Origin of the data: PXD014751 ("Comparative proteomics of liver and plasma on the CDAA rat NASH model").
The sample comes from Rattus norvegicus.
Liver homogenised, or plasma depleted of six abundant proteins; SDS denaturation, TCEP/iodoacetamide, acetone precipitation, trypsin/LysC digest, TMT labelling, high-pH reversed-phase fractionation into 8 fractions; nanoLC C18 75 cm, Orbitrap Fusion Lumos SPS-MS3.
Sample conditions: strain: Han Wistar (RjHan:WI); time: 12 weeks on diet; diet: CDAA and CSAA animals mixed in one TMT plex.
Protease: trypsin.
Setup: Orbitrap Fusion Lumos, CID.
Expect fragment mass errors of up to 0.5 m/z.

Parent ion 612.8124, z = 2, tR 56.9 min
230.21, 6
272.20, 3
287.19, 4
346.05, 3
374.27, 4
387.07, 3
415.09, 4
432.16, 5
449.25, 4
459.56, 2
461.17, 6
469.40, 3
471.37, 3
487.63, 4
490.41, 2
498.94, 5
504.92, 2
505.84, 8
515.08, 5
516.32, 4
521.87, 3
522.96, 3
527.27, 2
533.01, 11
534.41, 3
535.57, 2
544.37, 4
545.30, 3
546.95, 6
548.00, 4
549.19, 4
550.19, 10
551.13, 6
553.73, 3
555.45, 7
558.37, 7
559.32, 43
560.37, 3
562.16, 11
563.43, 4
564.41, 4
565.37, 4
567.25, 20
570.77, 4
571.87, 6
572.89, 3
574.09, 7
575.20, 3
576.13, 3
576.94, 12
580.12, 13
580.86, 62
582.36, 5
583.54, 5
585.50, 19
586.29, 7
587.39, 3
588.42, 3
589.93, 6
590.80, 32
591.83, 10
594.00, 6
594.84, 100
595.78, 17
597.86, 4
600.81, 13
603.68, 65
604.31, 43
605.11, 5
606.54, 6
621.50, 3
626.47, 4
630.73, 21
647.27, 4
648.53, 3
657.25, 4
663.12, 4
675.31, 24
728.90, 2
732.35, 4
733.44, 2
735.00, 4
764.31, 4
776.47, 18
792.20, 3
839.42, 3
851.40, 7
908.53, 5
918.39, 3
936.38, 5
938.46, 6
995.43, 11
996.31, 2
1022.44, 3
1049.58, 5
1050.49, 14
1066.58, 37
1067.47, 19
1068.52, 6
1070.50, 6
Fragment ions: 287.19 b1, 374.27 b2, 432.16 y3-NH3, 449.25 y3, 550.19 y4, 562.16 b4, 603.68 p-H2O++, 675.31 b5, 764.31 y6, 776.47 b6, 851.40 y7, 918.39 b7-H2O, 936.38 b7, 938.46 y8, 1050.49 b8
Proposed peptide: (+229.16)-GSSTITC(+57.02)NR
Assignment confidence: 0.99
Precursor error: -2.3 ppm | Matched intensity: 20% | Bond coverage: 8 of 8 | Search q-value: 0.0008 | Source protein: Coagulation factor XIII B chain (F13b, B1H260) | Protein positions: 372-380 | Protein's organism: Rattus norvegicus | Residues the ladder does not order: none